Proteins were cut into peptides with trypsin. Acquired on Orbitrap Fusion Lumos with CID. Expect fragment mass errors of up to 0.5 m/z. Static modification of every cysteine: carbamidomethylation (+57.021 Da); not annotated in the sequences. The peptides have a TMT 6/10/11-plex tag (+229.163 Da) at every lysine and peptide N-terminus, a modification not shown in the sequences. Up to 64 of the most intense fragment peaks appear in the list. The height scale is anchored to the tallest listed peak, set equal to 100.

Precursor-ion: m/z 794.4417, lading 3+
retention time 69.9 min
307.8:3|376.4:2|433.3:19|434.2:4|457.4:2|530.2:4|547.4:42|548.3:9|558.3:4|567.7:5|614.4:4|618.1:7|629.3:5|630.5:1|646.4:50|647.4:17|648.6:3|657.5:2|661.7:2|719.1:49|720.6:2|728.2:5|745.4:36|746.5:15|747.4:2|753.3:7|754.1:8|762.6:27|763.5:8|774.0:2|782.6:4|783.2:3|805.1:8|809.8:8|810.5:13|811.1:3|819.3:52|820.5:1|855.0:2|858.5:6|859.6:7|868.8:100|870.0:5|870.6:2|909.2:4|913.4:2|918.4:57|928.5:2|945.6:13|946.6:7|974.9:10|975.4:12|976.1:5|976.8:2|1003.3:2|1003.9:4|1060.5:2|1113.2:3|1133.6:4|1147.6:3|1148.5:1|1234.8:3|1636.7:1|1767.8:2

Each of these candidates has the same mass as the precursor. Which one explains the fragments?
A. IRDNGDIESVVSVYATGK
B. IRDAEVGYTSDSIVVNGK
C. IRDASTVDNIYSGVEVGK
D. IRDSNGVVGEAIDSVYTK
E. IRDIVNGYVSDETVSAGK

(B)
How many b and y ions does each candidate match? 9 for A, 27 for B, 13 for C, 7 for D and 8 for E.

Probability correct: 99%
Explained peaks: 307.8 b3++ | 433.3 y2 | 434.2 y2 13C | 530.2 y3-NH3 | 547.4 y3 | 548.3 y3 13C | 614.4 b3 | 618.1 b9++ | 629.3 y4-NH3 | 630.5 y4-NH3 13C | 646.4 y4 | 647.4 y4 13C | 657.5 a4 | 719.1 b11++ | 745.4 y5 | 746.5 y5 13C | 753.3 b12-H2O++ | 762.6 b12++ | 809.8 b13-H2O++ | 819.3 b13++ | 858.5 y6 | 868.8 b14++ | 913.4 b6 | 918.4 b15++ | 945.6 y7 | 946.6 y7 13C | 975.4 b16++ | 1060.5 y8 | 1133.6 b8 | 1147.6 y9 | 1148.5 y9 13C | 1636.7 b13